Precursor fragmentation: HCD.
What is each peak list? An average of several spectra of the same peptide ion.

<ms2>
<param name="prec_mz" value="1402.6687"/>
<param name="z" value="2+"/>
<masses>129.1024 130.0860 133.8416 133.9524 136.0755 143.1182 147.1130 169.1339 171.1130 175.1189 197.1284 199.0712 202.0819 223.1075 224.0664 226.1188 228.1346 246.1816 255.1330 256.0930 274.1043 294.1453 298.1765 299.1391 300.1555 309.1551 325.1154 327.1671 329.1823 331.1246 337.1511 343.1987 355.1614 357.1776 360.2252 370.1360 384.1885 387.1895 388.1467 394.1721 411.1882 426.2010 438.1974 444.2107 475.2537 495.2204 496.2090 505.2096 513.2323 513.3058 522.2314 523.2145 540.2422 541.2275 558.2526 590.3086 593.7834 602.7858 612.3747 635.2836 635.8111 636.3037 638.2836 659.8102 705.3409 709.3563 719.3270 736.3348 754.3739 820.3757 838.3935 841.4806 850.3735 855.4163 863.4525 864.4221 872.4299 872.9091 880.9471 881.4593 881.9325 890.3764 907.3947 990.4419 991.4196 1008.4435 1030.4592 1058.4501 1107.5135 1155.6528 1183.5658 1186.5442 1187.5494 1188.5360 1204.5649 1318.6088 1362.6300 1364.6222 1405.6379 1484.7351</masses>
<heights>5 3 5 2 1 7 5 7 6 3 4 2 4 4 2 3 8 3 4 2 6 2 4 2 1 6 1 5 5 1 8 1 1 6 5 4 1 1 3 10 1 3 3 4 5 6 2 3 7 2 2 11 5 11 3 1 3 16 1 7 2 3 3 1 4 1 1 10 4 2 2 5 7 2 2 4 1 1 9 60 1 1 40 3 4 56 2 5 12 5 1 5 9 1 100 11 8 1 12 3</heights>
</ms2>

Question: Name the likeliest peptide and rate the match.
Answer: GIPADKISARGM[Oxidation]GESNPVTGNTC[Carbamidomethyl]DNVK
Confidence: very high, 98%

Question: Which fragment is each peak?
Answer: 147.1130 (y1), 246.1816 (y2), 360.2252 (y3), 475.2537 (y4), 635.2836 (y5), 736.3348 (y6), 850.3735 (y7), 907.3947 (y8), 1008.4435 (y9), 1107.5135 (y10), 1204.5649 (y11), 1318.6088 (y12), 1405.6379 (y13), 171.1130 (b2), 129.1024 (y1-H2O), 130.0860 (y1-NH3), 343.1987 (y3-NH3), 890.3764 (y8-NH3), 990.4419 (y9-H2O), 991.4196 (y9-NH3), 1186.5442 (y11-H2O), 143.1182 (a2), 169.1339 (internal PV-CO), 197.1284 (internal PV), 202.0819 (internal SN), 256.0930 (internal GES-H2O), 274.1043 (internal GES), 298.1765 (internal PVT), 299.1391 (internal SNP), 331.1246 (internal ESN), 388.1467 (internal GESN)

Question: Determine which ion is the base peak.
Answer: The ion y11 gives the peak at m/z 1204.5649; it corresponds to the last 11 residues (PVTGNTCDNVK), charge 1+.

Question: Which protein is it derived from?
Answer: Outer membrane protein A (ompA, P0A910), residues 289 to 315.